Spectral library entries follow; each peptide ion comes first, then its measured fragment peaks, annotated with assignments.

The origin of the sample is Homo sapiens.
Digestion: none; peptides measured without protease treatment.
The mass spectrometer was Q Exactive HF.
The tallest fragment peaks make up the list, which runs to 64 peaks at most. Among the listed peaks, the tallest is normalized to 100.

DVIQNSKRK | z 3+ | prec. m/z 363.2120
[83.692,7];[83.699,3];[84.081,16] "imm K-NH3";[86.097,61] "imm L/I";
[88.076,2];[93.149,2];[102.055,2];[104.071,2];
[110.072,4];[120.081,3];[127.087,9];[129.103,19] "y1-H2O";
[130.086,3] "y1-NH3";[130.760,4];[130.771,8];[130.783,4];
[130.795,2];[131.118,9];[141.102,2];[142.087,8];
[147.113,3] "y1";[149.024,4];[155.118,2];[167.082,7];
[169.097,6];[170.081,4];[175.072,9];[185.165,2];
[185.923,2];[187.108,100] "a2";[187.921,4];[189.993,2];
[190.005,1];[192.992,4];[201.135,3];[203.121,2];
[208.939,1];[215.103,11] "b2";[216.941,2];[225.124,3];
[237.028,3];[242.150,11] "int(IQ)";[291.038,2];[293.150,2];
[303.214,1] "y2";[345.056,2];[346.149,2];[346.186,2];
[371.719,2] "y6-H2O^2";[372.212,4] "y6-NH3^2";[380.724,3] "y6^2";[504.289,4];
[518.341,5] "y4";[551.802,2];[614.375,2] "y5-H2O";[615.359,4] "y5-NH3";
[632.386,37] "y5";[648.888,2];[675.867,2];[743.413,3] "y6-NH3";
[745.429,3];[760.445,11] "y6";[873.526,18] "y7";[927.083,2]
Confidence in the match: confident

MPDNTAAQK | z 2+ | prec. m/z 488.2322
[70.066,45] "imm P";[72.082,16];[74.061,9] "imm T";[83.696,5];
[84.045,6] "imm Q-NH3";[84.081,61] "imm K-NH3";[86.097,9];[87.056,3] "imm N";
[100.113,17];[102.056,5];[104.053,31] "imm M";[110.072,4];
[115.087,7];[116.071,12];[118.087,8];[129.103,100] "y1-H2O";
[130.087,5] "y1-NH3";[130.763,3];[130.775,8];[136.076,22];
[147.113,8] "y1";[175.072,4];[183.113,6];[186.124,10];
[189.087,8];[200.140,4];[201.124,13];[209.302,3];
[213.087,5];[219.134,13];[226.155,7];[227.103,10];
[235.072,14];[257.198,6];[283.140,5];[326.171,7];
[355.070,4];[372.242,6];[374.172,8];[390.166,7];
[417.247,4] "y4";[431.284,3];[470.256,7];[470.287,3];
[479.786,4];[518.294,3] "y5";[547.346,9];[557.341,4];
[558.360,4];[632.336,7] "y6";[670.423,5];[675.441,14];
[728.443,8];[739.446,3];[747.365,10] "y7";[757.454,4];
[817.168,4];[840.497,4];[844.414,42] "y8";[858.505,19];
[860.557,35];[876.515,18];[957.574,19];[975.588,56]
Confidence in the match: confident

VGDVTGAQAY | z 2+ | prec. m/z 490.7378
[70.066,11];[72.082,17] "imm V";[74.061,2] "imm T";[74.097,2];
[83.685,2];[83.693,6];[84.045,6] "imm Q-NH3";[84.081,10];
[86.097,8];[100.113,3];[101.071,8] "imm Q";[102.055,1];
[110.072,8];[120.066,2];[120.081,2];[129.066,3];
[129.102,11] "a2";[130.742,1];[130.754,3];[130.765,3];
[130.771,4];[130.779,3];[136.076,21] "imm Y";[147.044,1];
[155.082,1];[157.097,2] "b2";[159.077,1];[165.055,13];
[182.081,39] "y1";[183.113,1];[187.108,2];[200.103,4];
[201.124,2];[207.113,1];[226.119,1];[230.114,2] "int(TGA)";
[247.140,1];[253.118,8] "y2";[257.124,3] "int(GAQ)";[270.128,1];
[272.124,10] "b3";[283.141,1];[326.145,1];[328.163,2] "int(GAQA)";
[338.987,1];[341.146,1];[343.197,4] "a4";[355.161,3];
[358.172,4] "int(TGAQ)";[363.165,1] "y3-H2O";[371.193,2] "b4";[377.184,3];
[416.210,100];[472.273,4];[473.235,1];[483.220,3];
[501.230,3];[523.082,2];[529.259,2] "b6";[600.299,2] "b7";
[617.324,2];[728.360,2] "b8";[749.689,2];[879.904,1]
Confidence in the match: confident

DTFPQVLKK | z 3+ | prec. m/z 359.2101
[83.699,12];[83.705,32];[83.712,32];[84.045,22] "imm Q-NH3";
[84.081,59] "imm K-NH3";[86.097,92] "imm L/I";[88.040,28] "a1";[93.149,9];
[97.065,8];[101.071,15] "imm Q";[115.087,15];[120.081,100] "imm F";
[126.055,8];[129.103,89] "y1-H2O";[130.087,16] "y1-NH3";[130.765,9];
[130.775,17];[130.785,20];[130.791,29];[130.799,12];
[130.804,12];[142.123,9];[144.066,58];[147.113,20] "y1";
[165.971,44];[170.093,7];[171.077,12];[183.982,15];
[187.145,38];[189.087,36] "a2";[197.081,8];[199.071,7] "b2-H2O";
[201.123,10];[207.982,24];[210.077,9];[210.087,9];
[217.082,12] "b2";[221.129,22];[225.992,8];[226.119,20];
[237.044,9];[237.993,12];[256.003,27];[259.107,7];
[275.207,7] "y2";[288.562,8];[313.145,8];[323.018,8];
[325.166,14];[325.187,18] "int(PQV)";[337.165,12];[388.291,12] "y3";
[395.507,8];[438.272,10] "int(PQVL)";[487.359,21] "y4";[523.143,15];
[548.862,8];[572.107,8];[598.393,15] "y5-NH3";[615.420,19] "y5";
[632.350,19];[712.472,18] "y6";[732.120,9];[783.659,11]
Confidence in the match: confident